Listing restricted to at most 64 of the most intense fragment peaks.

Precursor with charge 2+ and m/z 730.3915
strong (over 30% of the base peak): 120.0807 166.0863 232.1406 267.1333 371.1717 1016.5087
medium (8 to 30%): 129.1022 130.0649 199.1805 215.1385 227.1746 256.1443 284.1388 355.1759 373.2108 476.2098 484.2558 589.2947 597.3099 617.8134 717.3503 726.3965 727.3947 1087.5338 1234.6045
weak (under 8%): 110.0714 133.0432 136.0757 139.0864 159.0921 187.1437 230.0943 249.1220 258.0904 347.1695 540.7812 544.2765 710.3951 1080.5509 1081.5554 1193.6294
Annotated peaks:
120.0807 Imm-F
133.0432 a1
159.0921 Imm-W
166.0863 y1
187.1437 int. LT-CO
199.1805 int. LL-CO
215.1385 int. LT
227.1746 int. LL
230.0943 a2
249.1220 y2-H2O
256.1443 int. PW-CO
258.0904 b2
267.1333 y2
284.1388 int. PW
355.1759 int. PWA
371.1717 b3
484.2558 b4
540.7812 b8^2+
597.3099 int. K[GG]PWA
726.3965 b5
1080.5509 b8
1081.5554 b8 M+1
1193.6294 b9
First choice: C[Carbamidomethyl]PLLK[GG]PWALTF [confident, 99%]
Precursor mass error: -0.6 ppm
Matched intensity: 63%
Bonds covered: 7 of 10
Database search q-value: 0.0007

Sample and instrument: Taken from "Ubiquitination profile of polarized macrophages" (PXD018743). Organism(s): Mus musculus. Recorded for this sample: material: macrophages; treatment: lipopolysaccharide; extract: K-ε-GG ubiquitin remnant peptide enrichment. The protease here was trypsin. Fragmentation by HCD; spectra measured on Q Exactive.